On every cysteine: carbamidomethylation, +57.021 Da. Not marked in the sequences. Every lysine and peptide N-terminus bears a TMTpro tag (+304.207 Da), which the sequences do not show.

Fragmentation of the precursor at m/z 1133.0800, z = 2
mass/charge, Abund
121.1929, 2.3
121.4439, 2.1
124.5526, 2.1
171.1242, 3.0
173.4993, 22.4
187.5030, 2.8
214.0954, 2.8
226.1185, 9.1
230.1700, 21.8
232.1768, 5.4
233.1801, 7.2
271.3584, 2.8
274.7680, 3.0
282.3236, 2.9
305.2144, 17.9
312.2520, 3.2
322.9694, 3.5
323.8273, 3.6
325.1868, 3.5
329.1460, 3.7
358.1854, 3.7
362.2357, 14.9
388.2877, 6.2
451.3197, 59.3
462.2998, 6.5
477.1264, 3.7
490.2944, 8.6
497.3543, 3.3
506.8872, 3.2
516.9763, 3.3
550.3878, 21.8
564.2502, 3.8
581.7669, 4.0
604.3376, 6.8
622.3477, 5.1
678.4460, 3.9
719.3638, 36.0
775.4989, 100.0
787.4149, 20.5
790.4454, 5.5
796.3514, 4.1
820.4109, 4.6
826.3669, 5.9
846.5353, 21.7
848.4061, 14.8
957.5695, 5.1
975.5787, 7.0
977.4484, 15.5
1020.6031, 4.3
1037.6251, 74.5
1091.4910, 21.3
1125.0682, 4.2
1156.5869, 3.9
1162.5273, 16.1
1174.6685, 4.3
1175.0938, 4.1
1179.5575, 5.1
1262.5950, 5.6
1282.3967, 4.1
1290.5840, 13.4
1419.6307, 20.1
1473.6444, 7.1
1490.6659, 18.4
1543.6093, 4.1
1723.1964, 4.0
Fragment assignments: y4 775.4989, y1 451.3197, b4 719.3638, y2 550.3878, y5 846.5353, b7 1091.4910, b10 1419.6307, b11 1490.6659, whole tag 305.2144, b8 1162.5273, b6 977.4484, b1 362.2357, b5 848.4061, b9 1290.5840, int. PQ 226.1185, b2 490.2944, b11-NH3 1473.6444, y6 975.5787, b3 604.3376, a2 462.2998, a9 1262.5950, y6-H2O 957.5695, a5 820.4109, y8 1174.6685, y3 678.4460, int. AQE 329.1460, int. PQV 325.1868
Peptide: GQNDEENAQEAPQVK
Posterior probability: 99%
Could also be: none
Mods: only the fixed ones
Elemental formula: C82[13C]14H155N23[15N]4O35
Monoisotopic mass: 2264.1530 Da
Error: -3.3 ppm
Intensity explained: 63%
Backbone bonds with an ion: 14 of 14
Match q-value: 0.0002
Precursor neutral mass: 2264.145 Da
Order not shown by the fragments: none

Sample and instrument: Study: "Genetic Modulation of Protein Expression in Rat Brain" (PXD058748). Species: Rattus norvegicus. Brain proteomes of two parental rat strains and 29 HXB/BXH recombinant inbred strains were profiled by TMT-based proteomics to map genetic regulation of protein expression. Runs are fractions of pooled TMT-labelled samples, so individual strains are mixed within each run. The proteins had been digested by trypsin. Fragmentation: HCD; instrument: Orbitrap Fusion.